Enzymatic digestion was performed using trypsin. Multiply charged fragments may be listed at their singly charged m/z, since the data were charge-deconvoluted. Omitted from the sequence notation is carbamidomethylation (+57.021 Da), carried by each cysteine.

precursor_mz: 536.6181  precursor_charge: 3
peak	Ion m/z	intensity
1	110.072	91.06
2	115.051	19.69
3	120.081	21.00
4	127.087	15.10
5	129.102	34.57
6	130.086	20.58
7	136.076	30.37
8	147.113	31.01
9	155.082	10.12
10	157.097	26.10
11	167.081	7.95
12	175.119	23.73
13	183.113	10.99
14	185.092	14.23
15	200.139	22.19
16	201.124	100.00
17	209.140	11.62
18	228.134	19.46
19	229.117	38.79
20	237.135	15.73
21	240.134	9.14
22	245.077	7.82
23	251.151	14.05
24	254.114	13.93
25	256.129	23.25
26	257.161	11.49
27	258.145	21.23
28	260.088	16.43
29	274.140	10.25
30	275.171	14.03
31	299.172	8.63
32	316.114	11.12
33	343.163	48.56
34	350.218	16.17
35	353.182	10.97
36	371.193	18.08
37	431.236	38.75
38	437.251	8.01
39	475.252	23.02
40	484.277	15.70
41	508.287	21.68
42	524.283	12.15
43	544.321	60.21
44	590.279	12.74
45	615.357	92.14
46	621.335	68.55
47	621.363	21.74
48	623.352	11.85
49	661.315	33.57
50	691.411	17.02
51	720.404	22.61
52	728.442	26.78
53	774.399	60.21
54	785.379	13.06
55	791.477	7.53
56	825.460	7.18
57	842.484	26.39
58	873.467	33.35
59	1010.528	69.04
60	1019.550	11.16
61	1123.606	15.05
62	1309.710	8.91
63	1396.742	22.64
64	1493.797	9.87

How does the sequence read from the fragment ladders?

Since the precursor at m/z 536.6181 has charge 3+, its neutral mass is 1606.832 Da.

Reading the y ions from the C-terminus, with water plus a proton (19.018) as the start:
y1 147.113: +128.095 = K
y2 275.171: +128.058 = Q
y4 475.252: +200.081 = perhaps A + E (order unknown)
y5 590.279: +115.027 = D
y6 661.315: +71.036 = A
y7 774.399: +113.084 = L/I
y8 873.467: +99.068 = V
y9 1010.528: +137.061 = H
y10 1123.606: +113.078 = L/I
y12 1309.710: +186.104 = perhaps S + V (order unknown)
y13 1396.742: +87.032 = S
y14 1493.797: +97.055 = P
The whole peptide (MH+) lies 114.04 above the last y ion, matching maybe N, or G + G

Putting the steps together: {114.04}PS{186.104}LHVLAD{200.081}QK. This is not a full sequence. L is written for L/I.

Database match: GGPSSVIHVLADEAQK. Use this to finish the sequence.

114.04 Da is GG, whose residues add up to 114.043.
186.104 Da is SV, whose residues add up to 186.100.
200.081 Da is EA, whose residues add up to 200.080.
Whole peptide: calculated 1606.831 Da, measured 1606.832.

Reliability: 0.99
Ions assigned: 147.113 y1, 275.171 y2, 475.252 y4, 590.279 y5, 661.315 y6, 774.399 y7, 873.467 y8, 1010.528 y9, 1123.606 y10, 1309.710 y12, 1396.742 y13, 1493.797 y14, 115.051 b2, 129.102 y1-H2O, 130.086 y1-NH3, 257.161 y2-H2O, 258.145 y2-NH3, 256.129 int SSV-H2O, 274.140 int SSV, 316.114 int ADE, 350.218 int VIH, 371.193 int PSSV, 437.251 int SVIH, 484.277 int PSSVI, 621.335 int PSSVIH, 110.072 imm H